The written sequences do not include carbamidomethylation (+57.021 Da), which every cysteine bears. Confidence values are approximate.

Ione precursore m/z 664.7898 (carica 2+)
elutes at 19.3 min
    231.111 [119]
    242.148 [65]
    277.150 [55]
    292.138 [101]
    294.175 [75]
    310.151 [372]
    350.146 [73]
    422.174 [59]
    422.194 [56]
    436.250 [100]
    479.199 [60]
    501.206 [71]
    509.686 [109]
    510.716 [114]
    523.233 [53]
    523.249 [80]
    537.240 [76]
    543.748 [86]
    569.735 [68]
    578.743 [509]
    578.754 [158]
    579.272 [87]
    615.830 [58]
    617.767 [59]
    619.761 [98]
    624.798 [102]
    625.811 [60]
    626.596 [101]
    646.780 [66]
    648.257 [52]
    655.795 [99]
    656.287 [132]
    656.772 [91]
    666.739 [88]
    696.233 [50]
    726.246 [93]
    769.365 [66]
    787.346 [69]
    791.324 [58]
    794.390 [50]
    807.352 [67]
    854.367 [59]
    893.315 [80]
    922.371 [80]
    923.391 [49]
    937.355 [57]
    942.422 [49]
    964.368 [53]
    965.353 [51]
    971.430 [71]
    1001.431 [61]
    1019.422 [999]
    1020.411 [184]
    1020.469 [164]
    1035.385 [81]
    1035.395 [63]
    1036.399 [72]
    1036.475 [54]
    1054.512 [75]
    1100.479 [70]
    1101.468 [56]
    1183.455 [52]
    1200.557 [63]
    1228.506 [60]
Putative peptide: TAHPDQY[Phospho]AAFK - 0.99
Theoretical neutral mass: 1327.5598 Da
Error: +3.9 ppm
Intensity explained: 45%
Bond coverage: 7 of 10
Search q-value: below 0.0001
From protein: Zinc finger protein 292 (ZNF292, O60281)
Location: 1121-1131
Taxon: Homo sapiens
Measured neutral mass: 1327.565 Da
Annotation: [(277.150, "y2-NH3"), (292.138, "b3-H2O"), (310.151, "b3"), (350.146, "internal-HPD"), (436.250, "y4"), (501.206, "y8-H2O(2+)"), (509.686, "b9-NH3(2+)"), (569.735, "y9-H2O(2+)"), (578.743, "y9(2+)"), (726.246, "internal-PDQY[Phospho]AA"), (807.352, "y6"), (893.315, "b7"), (922.371, "y7"), (964.368, "b8"), (1019.422, "y8"), (1035.395, "b9"), (1036.399, "b9 iso1")]

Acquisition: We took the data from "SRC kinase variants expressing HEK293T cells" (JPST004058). Species: Homo sapiens. Sample details: strain: HEK293T; material: cell lysate; extract: TiO2 phosphopeptide enrichment. Peptides were produced with trypsin as the protease.